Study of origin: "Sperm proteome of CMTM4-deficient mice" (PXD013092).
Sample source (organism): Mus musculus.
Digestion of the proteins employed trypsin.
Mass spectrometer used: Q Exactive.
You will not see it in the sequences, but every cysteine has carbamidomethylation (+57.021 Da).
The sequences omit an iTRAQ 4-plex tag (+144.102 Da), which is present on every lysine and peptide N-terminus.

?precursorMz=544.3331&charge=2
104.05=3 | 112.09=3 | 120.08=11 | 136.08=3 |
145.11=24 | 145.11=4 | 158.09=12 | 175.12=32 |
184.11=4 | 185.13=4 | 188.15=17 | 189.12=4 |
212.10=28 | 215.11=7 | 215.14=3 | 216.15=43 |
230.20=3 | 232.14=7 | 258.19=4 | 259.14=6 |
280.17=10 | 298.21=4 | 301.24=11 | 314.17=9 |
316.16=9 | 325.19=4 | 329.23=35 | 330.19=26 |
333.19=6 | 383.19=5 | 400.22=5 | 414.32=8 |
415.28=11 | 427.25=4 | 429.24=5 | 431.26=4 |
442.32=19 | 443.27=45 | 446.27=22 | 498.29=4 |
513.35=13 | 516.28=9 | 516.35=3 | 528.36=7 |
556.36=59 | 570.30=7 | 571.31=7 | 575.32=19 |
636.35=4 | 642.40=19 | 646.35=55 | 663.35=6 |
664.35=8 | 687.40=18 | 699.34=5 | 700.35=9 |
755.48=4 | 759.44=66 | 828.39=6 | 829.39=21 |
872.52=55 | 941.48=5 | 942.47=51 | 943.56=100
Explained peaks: 175.12 (y1); 232.14 (y2); 333.19 (y3); 446.27 (y4); 575.32 (y5); 646.35 (y6); 759.44 (y7); 872.52 (y8); 216.15 (b1); 329.23 (b2); 442.32 (b3); 513.35 (b4); 642.40 (b5); 755.48 (b6); 158.09 (y1-NH3); 215.11 (y2-NH3); 316.16 (y3-NH3); 429.24 (y4-NH3); 188.15 (a1); 301.24 (a2); 414.32 (a3); 185.13 (internal LA); 215.14 (internal LT); 298.21 (internal ILA); 314.17 (internal LAE); 427.25 (internal ILAE); 112.09 (imm. R-NH3); 145.11 (tag ion)
Hits: {"AILAELTGR": "confident, 99%"}
Molecular formula: C45[13C]3H86N13[15N]O14; Calculated mass: 1086.6519 Da; Backbone bonds with an ion: 8 of 8; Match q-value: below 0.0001; Source protein: Pyruvate dehydrogenase E1 component subunit alpha, somatic form, mitochondrial (Pdha1, P35486); Position in protein: 133-141